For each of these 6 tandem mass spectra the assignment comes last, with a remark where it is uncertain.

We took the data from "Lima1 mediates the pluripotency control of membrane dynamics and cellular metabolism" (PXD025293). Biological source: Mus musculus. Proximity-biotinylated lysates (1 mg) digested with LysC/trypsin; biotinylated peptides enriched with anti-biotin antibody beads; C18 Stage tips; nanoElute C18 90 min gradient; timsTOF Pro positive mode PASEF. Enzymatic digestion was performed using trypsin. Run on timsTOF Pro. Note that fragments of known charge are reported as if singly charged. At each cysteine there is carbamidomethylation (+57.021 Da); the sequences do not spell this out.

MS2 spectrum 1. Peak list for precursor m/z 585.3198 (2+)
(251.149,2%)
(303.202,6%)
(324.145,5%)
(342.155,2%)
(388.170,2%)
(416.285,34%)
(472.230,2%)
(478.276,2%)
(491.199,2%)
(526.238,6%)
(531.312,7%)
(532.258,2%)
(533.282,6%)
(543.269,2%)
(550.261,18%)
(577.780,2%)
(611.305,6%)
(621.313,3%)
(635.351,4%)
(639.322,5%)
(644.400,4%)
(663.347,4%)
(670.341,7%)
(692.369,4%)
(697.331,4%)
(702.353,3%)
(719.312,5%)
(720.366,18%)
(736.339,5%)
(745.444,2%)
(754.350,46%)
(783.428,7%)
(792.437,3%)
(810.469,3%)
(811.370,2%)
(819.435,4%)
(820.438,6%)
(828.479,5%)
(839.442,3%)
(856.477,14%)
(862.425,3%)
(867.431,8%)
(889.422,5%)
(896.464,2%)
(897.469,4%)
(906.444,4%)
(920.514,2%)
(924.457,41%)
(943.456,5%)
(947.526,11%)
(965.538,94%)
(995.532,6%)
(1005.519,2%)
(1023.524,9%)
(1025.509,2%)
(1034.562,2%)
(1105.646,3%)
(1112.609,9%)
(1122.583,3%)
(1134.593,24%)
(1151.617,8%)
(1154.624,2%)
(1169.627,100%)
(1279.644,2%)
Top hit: GFHT[Dehydrated]TIDIGVK 85%
Fragment ions:
m/z 303.202: y(3)
m/z 324.145: b(3)-H2O
m/z 342.155: b(3)
m/z 416.285: y(4)
m/z 526.238: b(5)
m/z 531.312: y(5)
m/z 621.313: b(6)-H2O
m/z 639.322: b(6)
m/z 644.400: y(6)
m/z 736.339: b(7)-H2O
m/z 745.444: y(7)
m/z 754.350: b(7)
m/z 810.469: y(8)-H2O
m/z 828.479: y(8)
m/z 839.442: a(8)
m/z 867.431: b(8)
m/z 896.464: a(9)
m/z 906.444: b(9)-H2O
m/z 924.457: b(9)
m/z 947.526: y(9)-H2O
m/z 965.538: y(9)
m/z 995.532: a(10)
m/z 1005.519: b(10)-H2O
m/z 1023.524: b(10)
m/z 1112.609: y(10)
m/z 1169.627: parent

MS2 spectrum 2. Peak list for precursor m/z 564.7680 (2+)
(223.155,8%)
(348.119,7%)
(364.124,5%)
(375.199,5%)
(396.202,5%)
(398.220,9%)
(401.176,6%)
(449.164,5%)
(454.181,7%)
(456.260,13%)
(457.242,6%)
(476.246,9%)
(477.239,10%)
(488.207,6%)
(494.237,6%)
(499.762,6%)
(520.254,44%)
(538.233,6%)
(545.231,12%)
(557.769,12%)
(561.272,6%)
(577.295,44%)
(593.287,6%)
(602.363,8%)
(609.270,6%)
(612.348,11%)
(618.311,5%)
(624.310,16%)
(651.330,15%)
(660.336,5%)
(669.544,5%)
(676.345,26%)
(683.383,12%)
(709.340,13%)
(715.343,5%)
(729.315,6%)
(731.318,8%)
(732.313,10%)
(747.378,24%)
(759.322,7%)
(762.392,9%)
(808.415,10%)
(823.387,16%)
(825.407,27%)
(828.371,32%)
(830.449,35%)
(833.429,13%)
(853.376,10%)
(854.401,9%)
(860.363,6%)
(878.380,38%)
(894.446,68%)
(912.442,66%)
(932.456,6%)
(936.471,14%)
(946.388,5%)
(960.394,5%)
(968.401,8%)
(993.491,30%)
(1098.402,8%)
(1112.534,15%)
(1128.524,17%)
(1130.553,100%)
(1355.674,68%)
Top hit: HIFWGSGSHT 85%
Fragment ions:
m/z 223.155: a(2)
m/z 398.220: b(3)
m/z 401.176: y(4)
m/z 488.207: y(5)
m/z 545.231: y(6)
m/z 731.318: y(7)
m/z 854.401: b(8)-H2O
m/z 860.363: y(8)-H2O
m/z 878.380: y(8)
m/z 1128.524: parent

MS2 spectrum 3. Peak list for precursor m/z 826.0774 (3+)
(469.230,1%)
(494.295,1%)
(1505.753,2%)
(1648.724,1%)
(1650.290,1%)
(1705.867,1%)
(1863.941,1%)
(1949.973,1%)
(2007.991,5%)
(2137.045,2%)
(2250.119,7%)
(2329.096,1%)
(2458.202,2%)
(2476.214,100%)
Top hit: PELEGSSAVTSHDSSTNGLISFIK 90%
Fragment ions:
m/z 469.230: b(4)
m/z 494.295: y(4)
m/z 1505.753: y(14)
m/z 1705.867: y(16)
m/z 1863.941: y(18)
m/z 2007.991: y(20)
m/z 2137.045: y(21)
m/z 2250.119: y(22)
m/z 2476.214: parent

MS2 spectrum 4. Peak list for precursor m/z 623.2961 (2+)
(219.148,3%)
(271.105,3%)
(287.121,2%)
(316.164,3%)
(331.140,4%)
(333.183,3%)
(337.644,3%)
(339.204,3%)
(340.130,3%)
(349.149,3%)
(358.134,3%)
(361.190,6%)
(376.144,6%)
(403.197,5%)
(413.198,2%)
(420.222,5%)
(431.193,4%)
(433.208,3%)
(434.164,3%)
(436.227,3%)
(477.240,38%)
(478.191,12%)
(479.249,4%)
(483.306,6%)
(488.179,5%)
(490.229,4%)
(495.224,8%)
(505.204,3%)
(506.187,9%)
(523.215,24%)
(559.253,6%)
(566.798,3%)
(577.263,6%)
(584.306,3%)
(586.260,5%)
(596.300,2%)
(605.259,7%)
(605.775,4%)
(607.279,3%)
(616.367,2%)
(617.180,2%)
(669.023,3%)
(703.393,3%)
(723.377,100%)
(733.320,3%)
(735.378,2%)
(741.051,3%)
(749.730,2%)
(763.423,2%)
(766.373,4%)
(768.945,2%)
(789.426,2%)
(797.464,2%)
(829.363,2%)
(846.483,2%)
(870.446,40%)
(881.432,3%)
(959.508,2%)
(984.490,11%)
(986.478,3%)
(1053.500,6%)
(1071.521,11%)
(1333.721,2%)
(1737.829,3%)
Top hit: SSSNAWTLKHD 65%
Fragment ions:
m/z 271.105: y(2)
m/z 358.134: b(4)-H2O
m/z 376.144: b(4)
m/z 596.300: y(5)-NH3
m/z 870.446: y(7)
m/z 984.490: y(8)
m/z 1071.521: y(9)

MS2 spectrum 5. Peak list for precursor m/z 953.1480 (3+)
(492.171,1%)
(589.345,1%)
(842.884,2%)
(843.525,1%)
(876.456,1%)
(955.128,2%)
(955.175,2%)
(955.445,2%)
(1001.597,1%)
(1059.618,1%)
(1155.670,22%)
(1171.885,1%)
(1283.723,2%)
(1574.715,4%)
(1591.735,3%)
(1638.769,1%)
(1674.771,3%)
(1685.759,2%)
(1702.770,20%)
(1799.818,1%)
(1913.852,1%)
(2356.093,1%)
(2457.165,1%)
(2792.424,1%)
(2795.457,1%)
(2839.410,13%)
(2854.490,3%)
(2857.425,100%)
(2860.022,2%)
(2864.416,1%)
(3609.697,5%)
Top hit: PLHQLATDSTFSM[Oxidation]EQPGGTLDLTLIR 90%
Fragment ions:
m/z 492.171: internal-SM[Oxidation]EQ
m/z 589.345: b(5)
m/z 842.884: b(15)-H2O²⁺
m/z 843.525: y(7)
m/z 876.456: b(8)
m/z 1001.597: y(9)
m/z 1155.670: y(11)
m/z 1283.723: y(12)
m/z 1574.715: b(14)
m/z 1638.769: b(15)-CH4SO
m/z 1674.771: a(15)
m/z 1685.759: b(15)-NH3
m/z 1702.770: b(15)
m/z 1799.818: b(16)
m/z 1913.852: b(18)
m/z 2356.093: b(22)
m/z 2457.165: b(23)
m/z 2857.425: parent

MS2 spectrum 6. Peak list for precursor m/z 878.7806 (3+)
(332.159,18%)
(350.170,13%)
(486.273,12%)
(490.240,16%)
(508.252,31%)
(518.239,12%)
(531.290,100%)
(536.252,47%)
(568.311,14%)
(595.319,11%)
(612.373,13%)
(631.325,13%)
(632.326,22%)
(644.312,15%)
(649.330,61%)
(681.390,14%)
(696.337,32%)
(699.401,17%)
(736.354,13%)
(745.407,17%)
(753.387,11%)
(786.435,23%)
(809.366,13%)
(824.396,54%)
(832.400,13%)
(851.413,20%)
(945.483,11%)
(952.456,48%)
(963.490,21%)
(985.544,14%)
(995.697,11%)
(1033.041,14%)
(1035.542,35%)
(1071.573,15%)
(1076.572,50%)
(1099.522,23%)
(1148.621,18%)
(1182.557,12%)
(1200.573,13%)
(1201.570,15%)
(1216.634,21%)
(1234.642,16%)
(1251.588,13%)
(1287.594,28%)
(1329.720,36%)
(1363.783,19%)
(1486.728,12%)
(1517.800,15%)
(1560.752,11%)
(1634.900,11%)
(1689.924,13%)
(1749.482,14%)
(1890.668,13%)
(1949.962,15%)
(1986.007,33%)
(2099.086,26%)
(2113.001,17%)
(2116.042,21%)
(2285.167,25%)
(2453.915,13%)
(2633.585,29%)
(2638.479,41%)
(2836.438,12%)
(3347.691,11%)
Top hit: YSVWIGGSILASLSTFQQMW[Dioxidation]ISK 45%; or YSVWIGGSILASLSTFQQM[Dioxidation]WISK 40%
The peaks do not settle the modification site.
Fragment ions, taking the likeliest candidate:
m/z 332.159: b(3)-H2O
m/z 350.170: b(3)
m/z 486.273: internal-SVWI
m/z 508.252: a(4)
m/z 518.239: b(4)-H2O
m/z 536.252: b(4)
m/z 631.325: b(5)-H2O
m/z 644.312: y(10)²⁺
m/z 649.330: b(5)
m/z 696.337: y(5)
m/z 824.396: y(6)
m/z 832.400: b(8)-H2O
m/z 945.483: b(9)-H2O
m/z 952.456: y(7)
m/z 963.490: b(9)
m/z 1076.572: b(10)
m/z 1099.522: y(8)
m/z 1182.557: y(9)-H2O
m/z 1200.573: y(9)
m/z 1201.570: y(9) M+1
m/z 1216.634: b(12)-H2O
m/z 1234.642: b(12)
m/z 1287.594: y(10)
m/z 1329.720: b(13)-H2O
m/z 1517.800: b(15)-H2O
m/z 1986.007: y(18)
m/z 2099.086: y(19)
m/z 2285.167: y(20)